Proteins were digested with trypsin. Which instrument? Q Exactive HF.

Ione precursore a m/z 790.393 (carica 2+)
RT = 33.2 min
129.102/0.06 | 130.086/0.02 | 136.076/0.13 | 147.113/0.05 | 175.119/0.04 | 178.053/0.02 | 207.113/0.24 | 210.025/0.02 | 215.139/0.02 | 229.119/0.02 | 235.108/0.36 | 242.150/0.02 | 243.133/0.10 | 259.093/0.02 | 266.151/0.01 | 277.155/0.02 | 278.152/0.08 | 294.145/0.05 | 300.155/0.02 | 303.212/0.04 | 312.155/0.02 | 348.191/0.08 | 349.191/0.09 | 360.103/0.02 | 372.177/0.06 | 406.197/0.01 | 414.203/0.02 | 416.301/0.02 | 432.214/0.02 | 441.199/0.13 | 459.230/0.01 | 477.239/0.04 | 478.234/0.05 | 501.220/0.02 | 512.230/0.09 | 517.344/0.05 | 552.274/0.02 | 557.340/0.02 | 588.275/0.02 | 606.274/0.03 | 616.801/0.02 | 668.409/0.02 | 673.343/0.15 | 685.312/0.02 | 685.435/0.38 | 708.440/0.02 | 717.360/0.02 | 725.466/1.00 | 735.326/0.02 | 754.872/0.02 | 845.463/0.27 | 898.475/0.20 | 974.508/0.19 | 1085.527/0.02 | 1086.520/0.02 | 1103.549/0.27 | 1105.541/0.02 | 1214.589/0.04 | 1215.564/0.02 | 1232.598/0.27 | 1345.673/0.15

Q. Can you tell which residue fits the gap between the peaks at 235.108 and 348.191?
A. The two peaks differ by 113.083; this matches leucine or isoleucine (L/I), residue mass 113.084.

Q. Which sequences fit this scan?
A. AYLEEEC(+57.02)PATLRK, probability 99%

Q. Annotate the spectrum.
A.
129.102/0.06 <y1-H2O> | 130.086/0.02 <y1-NH3> | 136.076/0.13 <imm. Y> | 147.113/0.05 <y1> | 175.119/0.04 <unassigned> | 178.053/0.02 <unassigned> | 207.113/0.24 <a2> | 210.025/0.02 <unassigned> | 215.139/0.02 <int(TL)> | 229.119/0.02 <unassigned> | 235.108/0.36 <b2> | 242.150/0.02 <unassigned> | 243.133/0.10 <int(LE)> | 259.093/0.02 <int(EE)> | 266.151/0.01 <unassigned> | 277.155/0.02 <int(YL)> | 278.152/0.08 <unassigned> | 294.145/0.05 <unassigned> | 300.155/0.02 <unassigned> | 303.212/0.04 <y2> | 312.155/0.02 <unassigned> | 348.191/0.08 <b3> | 349.191/0.09 <unassigned> | 360.103/0.02 <unassigned> | 372.177/0.06 <int(LEE)> | 406.197/0.01 <int(YLE)> | 414.203/0.02 <unassigned> | 416.301/0.02 <y3> | 432.214/0.02 <unassigned> | 441.199/0.13 <unassigned> | 459.230/0.01 <b4-H2O> | 477.239/0.04 <b4> | 478.234/0.05 <unassigned> | 501.220/0.02 <int(LEEE)> | 512.230/0.09 <unassigned> | 517.344/0.05 <y4> | 552.274/0.02 <y9 2+> | 557.340/0.02 <unassigned> | 588.275/0.02 <b5-H2O> | 606.274/0.03 <b5> | 616.801/0.02 <y10 2+> | 668.409/0.02 <y6-NH3> | 673.343/0.15 <y11 2+> | 685.312/0.02 <unassigned> | 685.435/0.38 <y6> | 708.440/0.02 <unassigned> | 717.360/0.02 <unassigned> | 725.466/1.00 <unassigned> | 735.326/0.02 <b6> | 754.872/0.02 <y12 2+> | 845.463/0.27 <y7> | 898.475/0.20 <unassigned> | 974.508/0.19 <y8> | 1085.527/0.02 <y9-H2O> | 1086.520/0.02 <y9-NH3> | 1103.549/0.27 <y9> | 1105.541/0.02 <unassigned> | 1214.589/0.04 <y10-H2O> | 1215.564/0.02 <y10-NH3> | 1232.598/0.27 <y10> | 1345.673/0.15 <y11>

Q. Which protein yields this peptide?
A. Zinc-alpha-2-glycoprotein (AZGP1, P25311), residues 180 to 192.

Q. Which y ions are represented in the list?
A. y1, y2, y3, y4, y6, y7, y8, y9, y10, y11 and y12.

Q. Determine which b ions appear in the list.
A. b2, b3, b4, b5 and b6.